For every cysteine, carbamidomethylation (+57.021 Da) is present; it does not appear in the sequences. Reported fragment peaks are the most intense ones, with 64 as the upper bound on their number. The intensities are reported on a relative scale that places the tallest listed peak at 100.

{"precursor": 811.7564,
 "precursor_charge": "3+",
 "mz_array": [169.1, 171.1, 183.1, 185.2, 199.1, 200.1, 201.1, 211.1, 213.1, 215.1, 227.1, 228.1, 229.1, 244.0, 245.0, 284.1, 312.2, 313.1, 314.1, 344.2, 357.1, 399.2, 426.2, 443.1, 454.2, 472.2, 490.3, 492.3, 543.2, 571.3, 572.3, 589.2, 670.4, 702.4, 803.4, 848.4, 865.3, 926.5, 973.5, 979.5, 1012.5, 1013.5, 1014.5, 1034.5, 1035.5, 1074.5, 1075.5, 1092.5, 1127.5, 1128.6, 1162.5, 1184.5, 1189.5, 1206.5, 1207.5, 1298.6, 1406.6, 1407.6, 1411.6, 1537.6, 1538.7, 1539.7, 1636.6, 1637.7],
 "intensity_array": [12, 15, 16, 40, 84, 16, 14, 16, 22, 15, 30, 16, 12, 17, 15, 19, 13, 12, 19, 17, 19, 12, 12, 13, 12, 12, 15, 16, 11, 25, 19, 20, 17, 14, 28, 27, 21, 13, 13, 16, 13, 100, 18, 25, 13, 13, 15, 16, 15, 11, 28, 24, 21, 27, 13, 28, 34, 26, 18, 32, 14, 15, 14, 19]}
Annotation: no ion series assigned
Peptide: unidentified
Precursor neutral mass: 2432.247 Da

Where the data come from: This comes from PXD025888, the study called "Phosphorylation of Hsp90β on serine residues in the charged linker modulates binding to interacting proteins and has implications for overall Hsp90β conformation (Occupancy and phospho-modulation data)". The sample is from Homo sapiens. Acquisition was done on Orbitrap Fusion. Low-resolution MS/MS; allow 0.5 m/z on fragment masses.